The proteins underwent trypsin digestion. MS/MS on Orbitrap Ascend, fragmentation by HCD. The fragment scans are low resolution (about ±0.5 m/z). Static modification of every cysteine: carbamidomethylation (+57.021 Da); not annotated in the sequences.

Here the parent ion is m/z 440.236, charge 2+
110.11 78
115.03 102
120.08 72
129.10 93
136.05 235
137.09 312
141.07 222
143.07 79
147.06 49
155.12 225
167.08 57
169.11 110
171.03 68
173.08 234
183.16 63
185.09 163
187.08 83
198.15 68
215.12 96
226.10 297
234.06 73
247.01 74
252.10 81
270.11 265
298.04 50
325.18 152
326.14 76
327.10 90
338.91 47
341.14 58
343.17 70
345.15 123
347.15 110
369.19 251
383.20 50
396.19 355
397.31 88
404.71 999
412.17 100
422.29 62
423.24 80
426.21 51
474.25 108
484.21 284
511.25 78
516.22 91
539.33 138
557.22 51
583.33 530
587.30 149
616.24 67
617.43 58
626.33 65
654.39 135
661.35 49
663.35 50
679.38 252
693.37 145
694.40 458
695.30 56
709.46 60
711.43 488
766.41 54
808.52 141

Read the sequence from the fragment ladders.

Since the precursor at m/z 440.236 has charge 2+, its neutral mass is 878.457 Da.

Stepping through the y ions from the C-terminus, beginning from water plus a proton (19.018):
y? 155.12: +136.10 = residues not identified by this step
y? 270.11: +114.99 = D
y? 369.19: +99.08 = V
y? 484.21: +115.02 = D
y? 583.33: +99.12 = V
y? 711.43: +128.10 = K/Q
y? 808.52: +97.09 = P
Spacing between the final y ion and MH+: 70.94 = A

Reading the b ions from the N-terminus, with a proton (1.007) as the start:
b2 169.11: +168.10 = a gap (could be A + P, in either order)
b4 396.19: +227.08 = a gap (could be A + R, or K/Q + V, or L/I + N, in either order)
b5 511.25: +115.06 = D
What is left from the last b ion to MH+ less water: 350.20 = residues not identified by this step

From these steps alone: AP(K/Q)VDVD[136.10].

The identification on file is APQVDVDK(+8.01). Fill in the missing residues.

- K(+8.01): calculated 136.109, observed 136.10
Its calculated mass is 878.459 Da, and the precursor gives 878.457.

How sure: 0.99
Fragment ions: 137.09 = y1-18, 141.07 = a2, 155.12 = y1, 169.11 = b2, 252.10 = y2-18, 270.11 = y2, 369.19 = y3, 396.19 = b4, 397.31 = b4 isotope, 404.71 = y7(2+), 484.21 = y4, 511.25 = b5, 583.33 = y5, 693.37 = y6-18, 711.43 = y6, 808.52 = y7